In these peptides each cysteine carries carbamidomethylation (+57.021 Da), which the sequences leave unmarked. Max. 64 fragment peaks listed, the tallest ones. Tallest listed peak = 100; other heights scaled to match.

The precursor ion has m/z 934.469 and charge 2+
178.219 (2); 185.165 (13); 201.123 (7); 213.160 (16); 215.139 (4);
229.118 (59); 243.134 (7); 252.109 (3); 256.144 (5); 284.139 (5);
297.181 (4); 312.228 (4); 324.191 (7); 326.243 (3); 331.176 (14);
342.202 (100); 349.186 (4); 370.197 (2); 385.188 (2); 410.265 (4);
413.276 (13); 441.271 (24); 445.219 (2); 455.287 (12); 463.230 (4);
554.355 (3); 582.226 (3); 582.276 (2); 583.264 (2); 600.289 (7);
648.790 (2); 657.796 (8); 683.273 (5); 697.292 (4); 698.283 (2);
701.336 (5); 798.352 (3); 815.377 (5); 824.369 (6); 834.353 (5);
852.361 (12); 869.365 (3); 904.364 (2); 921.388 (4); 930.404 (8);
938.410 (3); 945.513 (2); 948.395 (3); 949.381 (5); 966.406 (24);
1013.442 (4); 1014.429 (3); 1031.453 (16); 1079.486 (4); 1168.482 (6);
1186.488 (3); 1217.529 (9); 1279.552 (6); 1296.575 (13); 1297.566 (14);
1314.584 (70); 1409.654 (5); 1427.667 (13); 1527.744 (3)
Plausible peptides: {"VELVLPWTDNTHNW[Oxidation]K": "35%", "VEIVLPWTDNTHNW[Oxidation]K": "35%"}
These differ only by I and L, which have the same mass.
Peak annotations (best match): 342.202 (b3), 1314.584 (y10), 229.118 (b2), 441.271 (b4), 1031.453 (y8), 213.160 (int LV), 1297.566 (y10-NH3), 331.176 (y2-H2O), 1296.575 (y10-H2O), 185.165 (int LV-CO), 1427.667 (y11), 413.276 (a4), 455.287 (int ELVL), 1217.529 (y9), 930.404 (y7), 657.796 (y10 2+), 600.289 (y4), 201.123 (a2), 324.191 (b3-H2O), 243.134 (int EL), 284.139 (int PW), 256.144 (int PW-CO), 1409.654 (y11-H2O), 815.377 (y6), 701.336 (y5), 463.230 (y3), 1013.442 (y8-H2O), 215.139 (int EL-CO), 349.186 (y2), 326.243 (int LVL), 554.355 (b5), 798.352 (y6-NH3), 1014.429 (y8-NH3), 252.109 (int HN), 648.790 (y10-H2O 2+), 582.276 (y4-H2O), 583.264 (y4-NH3), 445.219 (y3-H2O), 385.188 (int PWT)

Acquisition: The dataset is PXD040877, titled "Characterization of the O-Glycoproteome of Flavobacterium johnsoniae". Sample organism: Flavobacterium johnsoniae UW101. Sample details: strain: UW101; extract: SDS-PAGE gel bands, trypsin digest. The digest was prepared with trypsin. The experiment used Orbitrap Fusion Lumos as its mass spectrometer.